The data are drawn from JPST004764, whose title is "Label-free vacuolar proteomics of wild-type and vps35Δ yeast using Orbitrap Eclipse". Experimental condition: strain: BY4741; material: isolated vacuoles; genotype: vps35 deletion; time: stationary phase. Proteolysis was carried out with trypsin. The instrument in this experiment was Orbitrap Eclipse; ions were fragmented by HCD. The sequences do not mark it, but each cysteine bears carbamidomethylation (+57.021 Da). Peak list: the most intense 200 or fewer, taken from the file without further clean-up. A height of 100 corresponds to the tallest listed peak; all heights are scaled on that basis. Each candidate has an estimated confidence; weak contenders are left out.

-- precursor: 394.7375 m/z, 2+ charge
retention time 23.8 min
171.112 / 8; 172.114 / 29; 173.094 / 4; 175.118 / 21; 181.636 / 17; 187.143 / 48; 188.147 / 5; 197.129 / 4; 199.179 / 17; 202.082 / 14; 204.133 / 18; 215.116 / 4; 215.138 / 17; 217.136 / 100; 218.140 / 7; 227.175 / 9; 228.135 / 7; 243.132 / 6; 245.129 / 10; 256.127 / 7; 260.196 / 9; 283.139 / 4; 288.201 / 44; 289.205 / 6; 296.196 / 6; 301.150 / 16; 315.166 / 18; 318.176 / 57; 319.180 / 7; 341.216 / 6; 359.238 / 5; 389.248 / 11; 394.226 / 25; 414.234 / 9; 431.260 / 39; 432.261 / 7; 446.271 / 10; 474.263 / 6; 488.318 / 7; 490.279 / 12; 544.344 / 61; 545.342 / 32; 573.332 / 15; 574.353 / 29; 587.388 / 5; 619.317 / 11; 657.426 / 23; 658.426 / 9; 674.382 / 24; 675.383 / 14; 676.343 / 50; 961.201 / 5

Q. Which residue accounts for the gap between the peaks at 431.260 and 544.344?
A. Measured gap 113.084 versus residue mass 113.084: a match to leucine or isoleucine (L/I).

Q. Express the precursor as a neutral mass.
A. 787.460 Da, from (m/z − 1.00728) × 2.

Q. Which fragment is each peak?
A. y2 204.133, y3 318.176, y4 431.260, y5 544.344, y6 657.426, b2 245.129, y3-17 301.150, y4-17 414.234, a2 217.136, int(LI-28) 199.179, int(LI) 227.175, int(IN) 228.135, int(IIN) 341.216, a2 M+1 218.140, y3 M+1 319.180, y4 M+1 432.261, y5 M+1 545.342, y6 M+1 658.426

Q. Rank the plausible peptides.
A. MLIINGK - very high, 99%
Likely interfering peptide: LGEMIAR/2 at m/z 395.22, with b2 171.112, y1 175.118, y3 359.238, y4 490.279, y5 619.317, y6 676.343